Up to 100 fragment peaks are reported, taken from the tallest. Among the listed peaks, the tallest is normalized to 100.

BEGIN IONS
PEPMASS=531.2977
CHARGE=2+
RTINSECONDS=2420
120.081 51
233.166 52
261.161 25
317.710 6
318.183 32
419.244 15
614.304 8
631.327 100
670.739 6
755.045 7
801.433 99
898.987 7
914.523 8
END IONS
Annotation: 419.244 (y3 +MIR) | 631.327 (y5 +PD) | 801.433 (y7 +GL) | 914.523 (y8 +L) | 261.161 (b2 +FL) | 318.183 (b3 +G) | 614.304 (y5-NH3) | 233.166 (a2) | 120.081 (imm F)
Sequences that fit:
* FLGLPDMIR [99%]
Formula: C49H80N12O12S | Calculated mass: 1060.5739 Da | Precursor error: +6.5 ppm | Explained intensity: 94% | Bond coverage: 5 of 8 | Stretches of unproven order: P5-D6, M7-R9

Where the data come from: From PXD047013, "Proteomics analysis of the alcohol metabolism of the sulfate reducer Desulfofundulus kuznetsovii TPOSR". Organism: Desulfofundulus sp. TPOSR. Conditions of this sample: strain: TPOSR (DSM 110707); genome: GCF_011393055.1; material: cells; treatment: methanol (20 mM) as electron donor; time: mid-exponential phase. Enzyme used for proteolysis: trypsin. Instrument: Orbitrap Exploris 480; fragmentation: HCD.